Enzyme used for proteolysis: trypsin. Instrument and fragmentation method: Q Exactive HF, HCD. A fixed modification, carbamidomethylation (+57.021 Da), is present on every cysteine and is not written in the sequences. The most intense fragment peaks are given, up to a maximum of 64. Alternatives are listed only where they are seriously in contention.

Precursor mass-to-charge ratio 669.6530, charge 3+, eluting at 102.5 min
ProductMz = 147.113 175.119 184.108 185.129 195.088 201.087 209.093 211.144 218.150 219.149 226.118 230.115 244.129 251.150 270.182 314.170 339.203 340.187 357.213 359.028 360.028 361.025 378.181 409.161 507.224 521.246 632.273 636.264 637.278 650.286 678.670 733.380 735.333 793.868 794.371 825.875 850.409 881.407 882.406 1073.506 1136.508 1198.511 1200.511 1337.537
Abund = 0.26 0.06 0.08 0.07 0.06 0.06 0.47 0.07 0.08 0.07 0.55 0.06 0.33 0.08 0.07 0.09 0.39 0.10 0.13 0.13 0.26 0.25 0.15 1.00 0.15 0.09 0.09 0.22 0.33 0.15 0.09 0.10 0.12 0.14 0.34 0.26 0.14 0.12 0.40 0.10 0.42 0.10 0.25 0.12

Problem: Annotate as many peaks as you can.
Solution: 147.11 y1 +K, 218.15 y2 +A, 378.18 y3 +C, 507.22 y4 +E, 636.26 y5 +E, 735.33 y6 +V, 882.41 y7 +F, 1200.51 y10 +GNM(ox), 825.88 y14(2+), 244.13 b2 +DK, 357.21 b3 +L, 1136.51 y10-CH4SO, 793.87 y14-CH4SO(2+), 226.12 b2-H2O, 339.20 b3-H2O, 340.19 b3-NH3, 185.13 int(LA), 195.09 int(HG), 201.09 int(AE), 251.15 int(LH), 314.17 int(LAE)

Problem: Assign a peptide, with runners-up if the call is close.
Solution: DKLAELHGNM(ox)FVEECAK - very high, 99%

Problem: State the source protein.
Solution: NAD-dependent protein deacylase sirtuin-6 (SIRT6, Q8N6T7), residues 127 to 143.

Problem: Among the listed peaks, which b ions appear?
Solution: b2 and b3.

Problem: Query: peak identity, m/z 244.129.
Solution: The peak at m/z 244.129 is b2: the first 2 residues (DK), charge 1+.